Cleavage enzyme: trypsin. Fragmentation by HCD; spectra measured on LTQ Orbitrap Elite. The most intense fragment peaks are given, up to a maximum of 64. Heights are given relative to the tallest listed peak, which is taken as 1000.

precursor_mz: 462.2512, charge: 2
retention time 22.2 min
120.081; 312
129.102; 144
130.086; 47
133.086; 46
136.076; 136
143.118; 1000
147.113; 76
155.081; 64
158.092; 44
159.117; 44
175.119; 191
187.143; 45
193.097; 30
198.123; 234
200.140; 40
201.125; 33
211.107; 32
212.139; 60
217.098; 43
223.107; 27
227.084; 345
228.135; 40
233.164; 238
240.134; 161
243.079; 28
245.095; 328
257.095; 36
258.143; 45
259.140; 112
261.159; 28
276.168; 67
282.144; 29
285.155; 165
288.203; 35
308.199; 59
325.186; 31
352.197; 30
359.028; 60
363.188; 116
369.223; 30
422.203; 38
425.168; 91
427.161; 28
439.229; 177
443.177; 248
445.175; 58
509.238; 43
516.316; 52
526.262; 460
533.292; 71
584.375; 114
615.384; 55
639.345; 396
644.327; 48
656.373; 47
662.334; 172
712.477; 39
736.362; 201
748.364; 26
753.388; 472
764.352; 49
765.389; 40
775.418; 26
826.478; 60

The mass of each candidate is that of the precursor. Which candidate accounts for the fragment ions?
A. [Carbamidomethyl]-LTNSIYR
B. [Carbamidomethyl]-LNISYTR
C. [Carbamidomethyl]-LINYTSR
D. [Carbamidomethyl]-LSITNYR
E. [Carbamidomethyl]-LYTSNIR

[Carbamidomethyl]-LNISYTR, option B.

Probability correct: 90%
Peak labels:
- y1, 175.119
- y2, 276.168
- y3, 439.229
- y4, 526.262
- y5, 639.345
- y6, 753.388
- b2, 285.155
- y1-NH3, 158.092
- y2-NH3, 259.140
- y3-NH3, 422.203
- y4-NH3, 509.238
- y6-NH3, 736.362
- a1, 143.118
- internal NI-CO, 200.140
- internal IS, 201.125
- internal NI, 228.135
- immonium Y, 136.076